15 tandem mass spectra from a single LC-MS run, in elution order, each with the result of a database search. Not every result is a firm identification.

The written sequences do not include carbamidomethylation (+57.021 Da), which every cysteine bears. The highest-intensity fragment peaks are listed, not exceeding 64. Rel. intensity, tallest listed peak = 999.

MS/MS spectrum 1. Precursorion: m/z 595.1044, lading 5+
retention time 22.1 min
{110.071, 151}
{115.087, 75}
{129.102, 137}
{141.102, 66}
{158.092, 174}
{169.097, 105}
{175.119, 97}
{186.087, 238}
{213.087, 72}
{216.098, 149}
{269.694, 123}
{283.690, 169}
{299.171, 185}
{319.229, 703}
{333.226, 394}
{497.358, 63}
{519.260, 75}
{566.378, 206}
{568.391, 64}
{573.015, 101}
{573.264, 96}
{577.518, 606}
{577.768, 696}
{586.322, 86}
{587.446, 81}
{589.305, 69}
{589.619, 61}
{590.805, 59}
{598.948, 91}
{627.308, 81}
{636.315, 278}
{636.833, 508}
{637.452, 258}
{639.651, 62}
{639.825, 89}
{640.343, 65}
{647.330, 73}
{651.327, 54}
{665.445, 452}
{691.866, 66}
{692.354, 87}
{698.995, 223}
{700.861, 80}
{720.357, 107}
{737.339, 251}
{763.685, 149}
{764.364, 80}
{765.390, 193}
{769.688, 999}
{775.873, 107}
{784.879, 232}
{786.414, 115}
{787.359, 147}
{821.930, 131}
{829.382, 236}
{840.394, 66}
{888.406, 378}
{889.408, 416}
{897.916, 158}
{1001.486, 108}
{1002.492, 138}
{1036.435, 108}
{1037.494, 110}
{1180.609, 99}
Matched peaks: 175.119 y1 +R; 786.414 y7; 519.260 y10 2+ +GGH; 636.315 y12 2+ +PH; 829.382 y16 2+; 897.916 y17 2+ +H; 598.948 y17 3+; 698.995 y21 3+; 737.339 y22 3+ +N[+0.9840]; 769.688 y23 3+ +P; 566.378 b5; 283.690 b5 2+; 665.445 b6 +V; 333.226 b6 2+; 158.092 y1-NH3; 627.308 y12-H2O 2+; 889.408 y17-NH3 2+; 637.452 a6; 110.071 immonium H
Top hit: RKIPAVPN[+0.9840]GTAAHGEAEPHGGHSGPELQR 0.70; alternatively RKIPAVPNGTAAHGEAEPHGGHSGPELQR as its M+1 isotope 0.20
Neutral mass: 2970.486 Da

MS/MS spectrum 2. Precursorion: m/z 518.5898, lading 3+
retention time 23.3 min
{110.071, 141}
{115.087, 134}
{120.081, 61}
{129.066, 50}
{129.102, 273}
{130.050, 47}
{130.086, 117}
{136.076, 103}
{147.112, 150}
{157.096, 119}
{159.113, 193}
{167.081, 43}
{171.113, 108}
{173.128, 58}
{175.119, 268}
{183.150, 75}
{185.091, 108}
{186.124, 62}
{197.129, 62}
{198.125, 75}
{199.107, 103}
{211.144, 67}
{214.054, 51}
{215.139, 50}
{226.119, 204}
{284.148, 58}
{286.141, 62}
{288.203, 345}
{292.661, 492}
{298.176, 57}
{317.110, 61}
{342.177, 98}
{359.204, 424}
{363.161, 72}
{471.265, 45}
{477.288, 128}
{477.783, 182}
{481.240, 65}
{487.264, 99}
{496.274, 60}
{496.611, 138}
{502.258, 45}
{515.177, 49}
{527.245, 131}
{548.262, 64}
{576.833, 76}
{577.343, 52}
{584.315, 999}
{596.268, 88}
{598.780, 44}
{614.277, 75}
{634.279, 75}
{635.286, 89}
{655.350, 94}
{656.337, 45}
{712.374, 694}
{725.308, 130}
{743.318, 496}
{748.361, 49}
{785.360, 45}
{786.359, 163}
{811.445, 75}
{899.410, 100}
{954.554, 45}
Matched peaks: 175.119 y1 +R; 359.204 y3 +PS; 487.264 y4 +Q; 584.315 y5 +P; 292.661 y5 2+; 655.350 y6 +A; 712.374 y7 +G; 811.445 y8 +V; 211.144 b2 +PL; 298.176 b3 +S; 527.245 b6 +GGD; 614.277 b7 +S; 743.318 b8 +E; 899.410 b10 +VG; 342.177 y3-NH3; 284.148 y5-NH3 2+; 596.268 b7-H2O; 725.308 b8-H2O; 183.150 a2; 129.066 internal GA; 129.102 internal VG-CO; 157.096 internal VG; 167.081 internal PS-H2O; 185.091 internal PS; 198.125 internal PQ-CO; 226.119 internal PQ; 286.141 internal EVG; 317.110 internal SGGD
Top hit: PLSGGDSEVGAPQPSR 0.99
Chemical formula: C64H104N20O25; Monoisotopic mass: 1552.7481 Da; Precursor mass error: -0.4 ppm; Backbone bonds with an ion: 11 of 15; Neutral mass: 1552.748 Da; Stretches of unproven order: P1-L2, G4-D6, P14-S15

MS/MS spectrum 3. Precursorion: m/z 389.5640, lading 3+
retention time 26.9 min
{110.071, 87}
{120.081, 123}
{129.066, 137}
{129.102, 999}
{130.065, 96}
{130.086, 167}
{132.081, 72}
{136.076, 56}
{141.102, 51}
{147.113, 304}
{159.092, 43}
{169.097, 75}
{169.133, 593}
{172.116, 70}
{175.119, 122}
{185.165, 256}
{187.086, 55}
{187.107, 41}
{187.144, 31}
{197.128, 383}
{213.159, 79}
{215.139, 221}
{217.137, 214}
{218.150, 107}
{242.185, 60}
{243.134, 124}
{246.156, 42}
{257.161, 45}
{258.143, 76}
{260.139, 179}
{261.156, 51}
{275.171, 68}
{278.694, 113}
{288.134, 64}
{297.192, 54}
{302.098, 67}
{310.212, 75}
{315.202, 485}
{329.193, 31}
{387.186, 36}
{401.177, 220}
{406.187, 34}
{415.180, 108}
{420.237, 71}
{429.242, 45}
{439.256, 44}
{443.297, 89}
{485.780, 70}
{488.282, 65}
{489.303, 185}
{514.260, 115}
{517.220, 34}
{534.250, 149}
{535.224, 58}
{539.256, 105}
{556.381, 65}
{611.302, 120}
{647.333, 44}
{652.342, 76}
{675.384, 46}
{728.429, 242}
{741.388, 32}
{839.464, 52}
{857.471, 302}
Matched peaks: 147.113 y1 +K; 218.150 y2 +A; 315.202 y3 +P; 443.297 y4 +K; 556.381 y5 +L; 278.694 y5 2+; 728.429 y7 +GD; 857.471 y8 +E; 429.242 y8 2+; 485.780 y9 2+ +I; 197.128 b2 +PV; 310.212 b3 +I; 439.256 b4 +E; 611.302 b6 +GD; 129.102 y1-H2O; 130.086 y1-NH3; 297.192 y3-H2O; 839.464 y8-H2O; 420.237 y8-H2O 2+; 169.133 a2; 302.098 internal EGD; 415.180 internal IEGD
Top hit: PVIEGDLKPAK 0.99
Chemical formula: C53H91N13O16; Monoisotopic mass: 1165.6707 Da; Precursor mass error: -0.4 ppm; Backbone bonds with an ion: 8 of 10; Neutral mass: 1165.670 Da; Peptide ends: one end was not made by the enzyme; Stretches of unproven order: P1-V2, G5-D6

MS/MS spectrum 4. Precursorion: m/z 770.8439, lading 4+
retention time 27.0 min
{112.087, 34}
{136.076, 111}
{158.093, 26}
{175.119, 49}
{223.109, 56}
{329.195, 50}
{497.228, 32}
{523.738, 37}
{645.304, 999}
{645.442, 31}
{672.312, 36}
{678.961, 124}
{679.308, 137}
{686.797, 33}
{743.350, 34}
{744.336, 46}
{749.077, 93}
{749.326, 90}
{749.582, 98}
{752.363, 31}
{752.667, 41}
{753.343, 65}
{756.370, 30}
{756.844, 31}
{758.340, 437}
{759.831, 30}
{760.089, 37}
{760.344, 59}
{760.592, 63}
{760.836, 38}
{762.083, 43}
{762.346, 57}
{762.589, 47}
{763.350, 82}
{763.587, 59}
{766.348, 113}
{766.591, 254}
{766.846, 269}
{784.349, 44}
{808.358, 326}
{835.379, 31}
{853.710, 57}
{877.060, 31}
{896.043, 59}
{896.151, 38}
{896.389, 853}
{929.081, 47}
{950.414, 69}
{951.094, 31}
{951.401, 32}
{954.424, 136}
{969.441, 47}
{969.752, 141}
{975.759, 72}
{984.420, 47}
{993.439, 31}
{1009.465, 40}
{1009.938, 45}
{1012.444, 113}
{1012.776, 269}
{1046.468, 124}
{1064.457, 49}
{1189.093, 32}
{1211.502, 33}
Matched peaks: 175.119 y1 +R; 672.312 y6; 835.379 y7 +Y; 1046.468 y10 +PGG; 523.738 y10 2+; 645.304 y12 2+ +SR; 784.349 y14 2+ +YD; 758.340 y21 3+; 853.710 y25 3+; 808.358 b8; 993.439 b10 +QG; 497.228 b10 2+; 896.389 b17 2+; 877.060 b25 3+; 950.414 b27 3+ +GY; 158.093 y1-NH3; 954.424 y18-NH3 2+; 1064.457 y20-NH3 2+; 223.109 a2; 766.348 parent-H2O 4+; 766.591 parent-NH3 4+; 329.195 internal SR[+28.0313]G; 112.087 immonium R-NH3; 136.076 immonium Y; 766.846 parent-NH3 4+ M+1
Top hit: SYSR[+28.0313]GGGDQGYGSGRYDSRPGGYGYGYGR 0.35; alternatively other 0.65
Neutral mass: 3079.346 Da

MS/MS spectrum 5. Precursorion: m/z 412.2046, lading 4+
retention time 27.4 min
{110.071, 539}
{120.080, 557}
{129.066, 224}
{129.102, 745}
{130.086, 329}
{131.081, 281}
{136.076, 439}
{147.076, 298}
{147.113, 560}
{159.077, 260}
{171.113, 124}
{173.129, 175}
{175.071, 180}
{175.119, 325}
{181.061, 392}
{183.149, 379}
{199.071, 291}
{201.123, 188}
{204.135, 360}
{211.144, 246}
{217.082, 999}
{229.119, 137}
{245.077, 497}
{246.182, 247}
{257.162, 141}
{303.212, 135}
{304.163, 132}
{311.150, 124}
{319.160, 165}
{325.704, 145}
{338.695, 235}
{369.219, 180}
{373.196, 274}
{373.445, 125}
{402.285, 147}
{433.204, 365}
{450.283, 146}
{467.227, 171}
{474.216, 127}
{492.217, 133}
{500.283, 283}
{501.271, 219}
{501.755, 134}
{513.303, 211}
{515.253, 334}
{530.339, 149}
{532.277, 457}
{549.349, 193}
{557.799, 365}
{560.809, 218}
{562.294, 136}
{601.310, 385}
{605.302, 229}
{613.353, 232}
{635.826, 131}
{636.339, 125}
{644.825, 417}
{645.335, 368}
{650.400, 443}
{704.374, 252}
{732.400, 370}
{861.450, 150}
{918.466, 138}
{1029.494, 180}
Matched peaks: 147.113 y1 +K; 303.212 y2 +R; 402.285 y3 +V; 530.339 y4 +Q; 732.400 y6 +SD; 861.450 y7 +E; 918.466 y8 +G; 557.799 y10 2+ +LT[-18.0106]; 601.310 y11 2+ +S; 644.825 y12 2+ +S; 229.119 b2 +ID; 129.102 y1-H2O; 130.086 y1-NH3; 257.162 y4-NH3 2+; 635.826 y12-H2O 2+; 201.123 a2
Top hit: IDESSLT[-18.0106]GESDQVRK 0.80; alternatively IDESS[-18.0106]LTGESDQVRK 0.05; alternatively other 0.15
Neutral mass: 1644.789 Da

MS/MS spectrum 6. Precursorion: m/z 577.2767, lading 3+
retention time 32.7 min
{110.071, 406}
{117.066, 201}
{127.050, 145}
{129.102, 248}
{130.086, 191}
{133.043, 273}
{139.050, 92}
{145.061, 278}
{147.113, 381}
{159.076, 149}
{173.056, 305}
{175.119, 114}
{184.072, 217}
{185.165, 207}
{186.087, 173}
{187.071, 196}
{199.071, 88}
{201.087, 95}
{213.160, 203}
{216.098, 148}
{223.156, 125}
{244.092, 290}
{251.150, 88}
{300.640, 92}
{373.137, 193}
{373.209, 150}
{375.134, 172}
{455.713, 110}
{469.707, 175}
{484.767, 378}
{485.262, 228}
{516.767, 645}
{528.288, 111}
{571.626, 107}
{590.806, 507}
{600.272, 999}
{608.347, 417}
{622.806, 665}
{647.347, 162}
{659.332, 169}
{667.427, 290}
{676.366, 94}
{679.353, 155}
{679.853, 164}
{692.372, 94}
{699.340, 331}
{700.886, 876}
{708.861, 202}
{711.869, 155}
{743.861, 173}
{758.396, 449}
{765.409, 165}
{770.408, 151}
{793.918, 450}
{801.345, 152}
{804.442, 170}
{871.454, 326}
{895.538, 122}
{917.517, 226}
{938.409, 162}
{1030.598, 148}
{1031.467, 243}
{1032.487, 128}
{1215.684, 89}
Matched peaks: 175.119 y1 +R; 516.767 y9 2+; 622.806 y11 2+ +PD; 679.353 y12 2+ +L; 743.861 y13 2+ +E; 173.056 b2 +DG; 244.092 b3 +A; 373.137 b4 +E; 484.767 y9-CH4SO 2+; 590.806 y11-CH4SO 2+; 647.347 y12-CH4SO 2+; 711.869 y13-CH4SO 2+; 145.061 a2; 216.098 a3; 679.853 y12 2+ M+1
Top hit: DGAELPDPDRM[+15.9949]VVSGR 0.30; alternatively DGAELPDP[+15.9949]DRMVVSGR 0.05; alternatively other 0.65
Neutral mass: 1728.808 Da

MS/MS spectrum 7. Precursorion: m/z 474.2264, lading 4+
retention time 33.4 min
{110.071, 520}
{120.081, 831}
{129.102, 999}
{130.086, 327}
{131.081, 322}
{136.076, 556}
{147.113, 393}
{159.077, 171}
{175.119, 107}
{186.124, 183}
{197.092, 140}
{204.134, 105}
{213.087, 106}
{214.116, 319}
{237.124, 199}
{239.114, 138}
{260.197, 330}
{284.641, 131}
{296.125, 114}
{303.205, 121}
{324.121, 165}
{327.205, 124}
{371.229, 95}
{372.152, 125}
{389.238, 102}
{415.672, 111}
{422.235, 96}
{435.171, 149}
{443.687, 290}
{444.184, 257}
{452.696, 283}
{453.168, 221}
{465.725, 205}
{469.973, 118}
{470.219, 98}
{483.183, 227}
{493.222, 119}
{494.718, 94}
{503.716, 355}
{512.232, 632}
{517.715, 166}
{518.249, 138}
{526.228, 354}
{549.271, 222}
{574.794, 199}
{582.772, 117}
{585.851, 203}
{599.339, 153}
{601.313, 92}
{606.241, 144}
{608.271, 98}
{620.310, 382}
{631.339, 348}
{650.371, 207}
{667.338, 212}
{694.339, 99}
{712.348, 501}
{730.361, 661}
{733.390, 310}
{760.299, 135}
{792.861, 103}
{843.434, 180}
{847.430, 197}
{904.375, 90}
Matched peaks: 147.113 y1 +K; 260.197 y2 +L; 389.238 y3 +E; 601.313 y5 +T[-18.0106]E; 730.361 y6 +E; 843.434 y7 +I; 904.375 b8; 452.696 b8 2+; 526.228 b9 2+ +F; 582.772 b10 2+ +I; 129.102 y1-H2O; 130.086 y1-NH3; 371.229 y3-H2O; 712.348 y6-H2O; 792.861 y14-H2O 2+; 606.241 b5-NH3; 372.152 b6-NH3 2+; 415.672 b7-NH3 2+; 443.687 b8-H2O 2+; 444.184 b8-NH3 2+; 517.715 b9-NH3 2+; 469.973 parent-NH3 4+; 213.087 internal ET[-18.0106]; 110.071 immonium H; 120.081 immonium F; 136.076 immonium Y; 470.219 parent-NH3 4+ M+1
Top hit: KYDTDHSGFIET[-18.0106]EELK 0.25; alternatively KYDTDHSGFIETE[-18.0106]ELK 0.10; alternatively other 0.65
Neutral mass: 1892.876 Da

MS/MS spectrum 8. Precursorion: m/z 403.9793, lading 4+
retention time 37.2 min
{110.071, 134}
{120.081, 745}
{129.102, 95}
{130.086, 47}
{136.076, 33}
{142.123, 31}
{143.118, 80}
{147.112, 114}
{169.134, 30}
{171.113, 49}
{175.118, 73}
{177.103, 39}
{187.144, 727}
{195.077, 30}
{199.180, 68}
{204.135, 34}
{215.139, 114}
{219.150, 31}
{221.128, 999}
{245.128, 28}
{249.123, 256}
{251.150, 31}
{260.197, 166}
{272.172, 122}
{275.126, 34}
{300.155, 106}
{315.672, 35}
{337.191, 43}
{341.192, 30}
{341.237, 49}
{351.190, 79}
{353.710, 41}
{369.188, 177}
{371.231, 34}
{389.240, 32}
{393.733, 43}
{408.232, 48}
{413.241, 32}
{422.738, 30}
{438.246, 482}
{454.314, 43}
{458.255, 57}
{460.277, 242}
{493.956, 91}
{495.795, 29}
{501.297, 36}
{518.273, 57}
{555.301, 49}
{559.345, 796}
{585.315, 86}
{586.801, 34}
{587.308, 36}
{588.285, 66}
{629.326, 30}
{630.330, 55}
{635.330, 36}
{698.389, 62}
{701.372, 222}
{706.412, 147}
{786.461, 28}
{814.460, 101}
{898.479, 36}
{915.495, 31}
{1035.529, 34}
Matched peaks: 175.118 y1 +R; 272.172 y2 +P; 341.192 y3 +S[-18.0106]; 438.246 y4 +P; 585.315 y5 +F; 698.389 y6 +I; 898.479 y8 +EA; 1035.529 y9 +H; 518.273 y9 2+; 586.801 y10 2+ +H; 215.139 b2 +TI; 422.738 b7 2+; 915.495 b8 +A; 458.255 b8 2+; 187.144 a2; 110.071 immonium H; 120.081 immonium F; 587.308 y10 2+ M+1
Top hit: TIIIHHEAIFPS[-18.0106]PR 0.90
Chemical formula: C76H117N21O18; Monoisotopic mass: 1611.8885 Da; Precursor mass error: -0.3 ppm; Backbone bonds with an ion: 11 of 13; Neutral mass: 1611.888 Da; Stretches of unproven order: T1-I2

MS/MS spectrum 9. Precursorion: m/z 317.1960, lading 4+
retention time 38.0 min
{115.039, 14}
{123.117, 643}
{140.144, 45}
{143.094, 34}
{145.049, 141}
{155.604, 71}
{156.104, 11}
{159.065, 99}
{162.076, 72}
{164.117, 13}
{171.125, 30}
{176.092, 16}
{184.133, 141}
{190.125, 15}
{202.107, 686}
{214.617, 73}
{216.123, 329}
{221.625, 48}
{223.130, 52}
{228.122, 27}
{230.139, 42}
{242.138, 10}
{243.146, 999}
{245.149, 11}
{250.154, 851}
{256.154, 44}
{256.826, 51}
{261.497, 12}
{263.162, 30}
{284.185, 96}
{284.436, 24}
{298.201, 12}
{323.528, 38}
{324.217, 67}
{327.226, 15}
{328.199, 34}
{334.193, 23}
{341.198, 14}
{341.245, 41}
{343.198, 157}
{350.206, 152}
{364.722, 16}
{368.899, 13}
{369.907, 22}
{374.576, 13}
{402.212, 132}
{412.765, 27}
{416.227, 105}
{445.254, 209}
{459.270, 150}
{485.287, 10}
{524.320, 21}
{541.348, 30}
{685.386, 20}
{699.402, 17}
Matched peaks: nothing assigned
Top hit: no confident match
Neutral mass: 1264.755 Da

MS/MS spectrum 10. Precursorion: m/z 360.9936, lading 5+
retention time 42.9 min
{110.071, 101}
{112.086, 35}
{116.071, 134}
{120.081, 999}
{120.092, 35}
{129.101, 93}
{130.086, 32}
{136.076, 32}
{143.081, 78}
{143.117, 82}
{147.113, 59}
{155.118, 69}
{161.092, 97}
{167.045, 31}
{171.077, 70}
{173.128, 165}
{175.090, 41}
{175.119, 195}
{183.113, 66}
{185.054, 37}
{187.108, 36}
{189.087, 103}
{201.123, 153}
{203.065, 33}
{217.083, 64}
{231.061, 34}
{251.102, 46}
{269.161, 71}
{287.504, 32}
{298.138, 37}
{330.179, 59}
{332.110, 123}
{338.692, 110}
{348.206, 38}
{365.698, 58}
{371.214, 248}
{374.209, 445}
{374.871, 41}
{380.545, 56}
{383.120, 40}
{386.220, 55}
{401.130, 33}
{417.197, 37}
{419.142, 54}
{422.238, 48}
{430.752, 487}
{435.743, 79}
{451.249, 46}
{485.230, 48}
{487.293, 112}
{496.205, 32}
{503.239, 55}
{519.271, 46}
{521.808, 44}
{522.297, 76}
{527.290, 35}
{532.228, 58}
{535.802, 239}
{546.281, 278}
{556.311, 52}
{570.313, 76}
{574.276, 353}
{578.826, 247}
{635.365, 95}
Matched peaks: 175.119 y1 +R; 338.692 y5 2+; 374.209 y6 2+ +A; 430.752 y7 2+ +I; 287.504 y7 3+; 487.293 y8 2+ +L; 521.808 y9 2+ +S[-18.0106]; 348.206 y9 3+; 578.826 y10 2+ +N; 386.220 y10 3+; 635.365 y11 2+ +L; 201.123 b2 +LS; 417.197 b4 +TD; 532.228 b5 +D; 451.249 y3-NH3; 330.179 y5-NH3 2+; 365.698 y6-NH3 2+; 422.238 y7-NH3 2+; 570.313 y10-NH3 2+; 183.113 b2-H2O; 173.128 a2; 161.092 internal ST-CO; 171.077 internal ST-H2O; 189.087 internal ST; 203.065 internal DD-CO; 217.083 internal TD; 231.061 internal DD; 332.110 internal TDD; 419.142 internal STDD; 110.071 immonium H; 112.086 immonium R-NH3
Top hit: LSTDDLNS[-18.0106]LIAHAHRR 0.90
Chemical formula: C76H125N27O24; Monoisotopic mass: 1799.9391 Da; Precursor mass error: -4.1 ppm; Backbone bonds with an ion: 10 of 15; Neutral mass: 1799.932 Da; Stretches of unproven order: L1-S2, T3-D4, H12-R15

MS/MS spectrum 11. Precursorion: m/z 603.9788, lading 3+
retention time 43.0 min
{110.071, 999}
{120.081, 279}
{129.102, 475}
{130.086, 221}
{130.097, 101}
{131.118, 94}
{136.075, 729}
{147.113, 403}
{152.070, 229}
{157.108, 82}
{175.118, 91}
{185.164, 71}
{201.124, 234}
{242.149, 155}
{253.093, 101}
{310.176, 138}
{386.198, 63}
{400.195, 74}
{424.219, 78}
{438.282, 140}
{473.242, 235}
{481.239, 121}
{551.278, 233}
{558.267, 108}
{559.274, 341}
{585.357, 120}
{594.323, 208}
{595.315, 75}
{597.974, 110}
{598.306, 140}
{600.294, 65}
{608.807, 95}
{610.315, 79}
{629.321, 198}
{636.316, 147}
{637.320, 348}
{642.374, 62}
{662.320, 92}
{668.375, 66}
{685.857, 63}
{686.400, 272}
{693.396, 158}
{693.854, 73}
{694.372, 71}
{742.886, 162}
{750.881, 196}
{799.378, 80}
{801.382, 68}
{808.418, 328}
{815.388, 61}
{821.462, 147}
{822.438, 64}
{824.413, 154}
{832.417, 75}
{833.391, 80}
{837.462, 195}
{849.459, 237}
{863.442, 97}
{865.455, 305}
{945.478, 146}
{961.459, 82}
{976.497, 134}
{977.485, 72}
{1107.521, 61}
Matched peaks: 147.113 y1 +K; 310.176 y2 +Y; 424.219 y3 +N; 594.323 y5 +GL; 693.396 y6 +V; 808.418 y7 +D; 481.239 y8 2+ +H[+15.9949]; 438.282 b4; 585.357 b5 +F; 686.400 b6 +T; 849.459 b7 +Y; 559.274 b9 2+ +H[+15.9949]D; 608.807 b10 2+ +V; 637.320 b11 2+ +G; 693.854 b12 2+ +L; 750.881 b13 2+ +N; 832.417 b14 2+ +Y; 129.102 y1-H2O; 130.086 y1-NH3; 1107.521 y9-NH3; 600.294 b10-NH3 2+; 821.462 a7; 597.974 parent-H2O 3+; 598.306 parent-NH3 3+; 110.071 immonium H; 120.081 immonium F; 136.075 immonium Y
Top hit: RPAIFTYH[+15.9949]DVGLNYK 0.65; alternatively other 0.35
Neutral mass: 1808.915 Da

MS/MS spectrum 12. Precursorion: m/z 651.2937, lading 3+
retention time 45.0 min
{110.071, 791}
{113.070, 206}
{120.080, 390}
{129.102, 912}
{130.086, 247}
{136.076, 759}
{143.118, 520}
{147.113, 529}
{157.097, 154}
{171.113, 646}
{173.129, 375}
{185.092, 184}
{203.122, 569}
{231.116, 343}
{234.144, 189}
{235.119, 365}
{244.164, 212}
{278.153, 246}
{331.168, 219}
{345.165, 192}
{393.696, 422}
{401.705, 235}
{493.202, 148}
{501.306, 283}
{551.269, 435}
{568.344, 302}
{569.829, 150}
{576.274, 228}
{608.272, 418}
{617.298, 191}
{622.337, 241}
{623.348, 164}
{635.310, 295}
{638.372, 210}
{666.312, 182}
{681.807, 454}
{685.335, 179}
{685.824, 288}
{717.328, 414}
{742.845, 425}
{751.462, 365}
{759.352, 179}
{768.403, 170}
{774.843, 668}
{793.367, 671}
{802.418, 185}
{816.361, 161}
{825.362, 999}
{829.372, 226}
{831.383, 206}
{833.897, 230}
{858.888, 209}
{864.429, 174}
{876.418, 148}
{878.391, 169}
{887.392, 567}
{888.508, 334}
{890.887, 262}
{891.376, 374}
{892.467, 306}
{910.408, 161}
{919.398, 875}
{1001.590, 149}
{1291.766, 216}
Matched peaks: 147.113 y1 +K; 234.144 y2 +S; 608.272 y12 2+; 681.807 y13 2+ +F; 717.328 y14 2+ +A; 774.843 y15 2+ +D; 825.362 y16 2+ +T; 890.887 y17 2+ +M; 919.398 y18 2+ +G; 171.113 b2 +LG; 793.367 b8; 129.102 y1-H2O; 130.086 y1-NH3; 576.274 y12-CH4SO 2+; 742.845 y15-CH4SO 2+; 816.361 y16-H2O 2+; 858.888 y17-CH4SO 2+; 887.392 y18-CH4SO 2+; 143.118 a2; 120.080 immonium F
Top hit: LGMTDAFGGRADFSGM[+15.9949]SSK as its M+1 isotope 0.99
Chemical formula: C81H127N23O29S2; Monoisotopic mass: 1949.8611 Da; Backbone bonds with an ion: 10 of 18; Neutral mass: 1950.859 Da (M+1 peak); Stretches of unproven order: G9-S17

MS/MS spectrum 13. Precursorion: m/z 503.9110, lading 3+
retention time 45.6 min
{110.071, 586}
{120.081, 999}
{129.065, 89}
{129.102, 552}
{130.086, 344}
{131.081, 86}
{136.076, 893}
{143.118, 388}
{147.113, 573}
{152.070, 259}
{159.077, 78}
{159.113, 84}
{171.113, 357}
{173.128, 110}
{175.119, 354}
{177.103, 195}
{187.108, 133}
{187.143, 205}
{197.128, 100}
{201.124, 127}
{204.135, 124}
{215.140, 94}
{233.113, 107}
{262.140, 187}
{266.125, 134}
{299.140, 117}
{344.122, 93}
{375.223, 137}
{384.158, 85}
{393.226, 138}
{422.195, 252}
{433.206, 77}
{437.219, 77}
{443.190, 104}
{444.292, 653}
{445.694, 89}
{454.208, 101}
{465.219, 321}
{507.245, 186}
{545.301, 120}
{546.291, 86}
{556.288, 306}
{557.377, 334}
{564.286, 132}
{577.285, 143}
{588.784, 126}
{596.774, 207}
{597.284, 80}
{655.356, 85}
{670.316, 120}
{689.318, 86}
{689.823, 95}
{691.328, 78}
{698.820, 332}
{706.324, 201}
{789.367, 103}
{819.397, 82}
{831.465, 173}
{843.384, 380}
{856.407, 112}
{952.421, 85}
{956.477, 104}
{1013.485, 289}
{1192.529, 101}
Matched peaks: nothing assigned
Top hit: no confident match
Neutral mass: 1508.711 Da

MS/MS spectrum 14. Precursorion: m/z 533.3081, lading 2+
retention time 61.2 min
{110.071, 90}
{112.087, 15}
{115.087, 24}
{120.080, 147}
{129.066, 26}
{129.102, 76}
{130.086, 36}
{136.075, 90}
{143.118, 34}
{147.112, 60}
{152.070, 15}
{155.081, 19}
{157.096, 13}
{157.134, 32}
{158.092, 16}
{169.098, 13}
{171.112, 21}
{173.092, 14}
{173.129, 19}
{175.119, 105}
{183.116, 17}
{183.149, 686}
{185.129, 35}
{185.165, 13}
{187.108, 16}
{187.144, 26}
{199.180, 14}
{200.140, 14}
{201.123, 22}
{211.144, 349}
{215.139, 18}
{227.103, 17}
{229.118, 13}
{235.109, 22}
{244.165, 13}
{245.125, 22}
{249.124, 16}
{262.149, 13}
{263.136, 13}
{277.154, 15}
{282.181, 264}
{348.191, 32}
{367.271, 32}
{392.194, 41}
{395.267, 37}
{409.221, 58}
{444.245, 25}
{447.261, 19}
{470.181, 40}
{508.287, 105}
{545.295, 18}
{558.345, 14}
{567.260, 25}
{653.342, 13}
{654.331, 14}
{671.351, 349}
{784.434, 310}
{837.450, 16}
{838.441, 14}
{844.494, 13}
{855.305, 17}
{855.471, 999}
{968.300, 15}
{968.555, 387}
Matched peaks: 175.119 y1 +R; 262.149 y2 +S; 409.221 y3 +F; 508.287 y4 +V; 671.351 y5 +Y; 784.434 y6 +L; 855.471 y7 +A; 968.555 y8 +L; 211.144 b2 +PL; 282.181 b3 +A; 395.267 b4 +L; 158.092 y1-NH3; 245.125 y2-NH3; 392.194 y3-NH3; 653.342 y5-H2O; 838.441 y7-NH3; 183.149 a2; 367.271 a4; 157.134 internal LA-CO; 185.129 internal LA; 235.109 internal FS; 277.154 internal LY; 348.191 internal ALY; 447.261 internal ALYV; 112.087 immonium R-NH3; 120.080 immonium F; 136.075 immonium Y
Top hit: PLALYVFSR 0.99
Chemical formula: C52H80N12O12; Monoisotopic mass: 1064.6019 Da; Precursor mass error: -0.2 ppm; Backbone bonds with an ion: 8 of 8; Neutral mass: 1064.602 Da; Stretches of unproven order: none

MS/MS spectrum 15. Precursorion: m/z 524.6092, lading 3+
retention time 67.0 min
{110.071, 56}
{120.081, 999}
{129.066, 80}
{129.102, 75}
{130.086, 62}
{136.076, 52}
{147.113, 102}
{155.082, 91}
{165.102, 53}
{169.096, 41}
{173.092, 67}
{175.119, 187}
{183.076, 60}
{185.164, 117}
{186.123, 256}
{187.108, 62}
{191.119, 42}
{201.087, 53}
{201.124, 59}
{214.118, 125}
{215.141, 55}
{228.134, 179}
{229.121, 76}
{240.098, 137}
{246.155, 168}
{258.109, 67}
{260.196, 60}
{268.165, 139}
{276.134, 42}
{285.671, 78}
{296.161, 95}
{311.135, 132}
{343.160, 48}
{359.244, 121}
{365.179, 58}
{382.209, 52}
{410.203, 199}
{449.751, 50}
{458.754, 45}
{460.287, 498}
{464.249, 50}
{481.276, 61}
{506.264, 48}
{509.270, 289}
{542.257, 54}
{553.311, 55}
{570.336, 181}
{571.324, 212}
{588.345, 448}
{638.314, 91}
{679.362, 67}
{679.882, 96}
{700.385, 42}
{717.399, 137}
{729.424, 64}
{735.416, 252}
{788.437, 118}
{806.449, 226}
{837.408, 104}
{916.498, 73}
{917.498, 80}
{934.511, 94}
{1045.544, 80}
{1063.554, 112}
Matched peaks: nothing assigned
Top hit: no peptide assigned
Neutral mass: 1570.806 Da

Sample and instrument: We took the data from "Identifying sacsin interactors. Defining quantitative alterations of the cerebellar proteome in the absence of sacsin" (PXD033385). The study's record names Homo sapiens and Mus musculus. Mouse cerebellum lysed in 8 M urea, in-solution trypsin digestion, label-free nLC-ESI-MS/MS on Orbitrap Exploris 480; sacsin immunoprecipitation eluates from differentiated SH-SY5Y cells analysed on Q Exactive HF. Protease for the digest: trypsin. Fragmentation was done with HCD.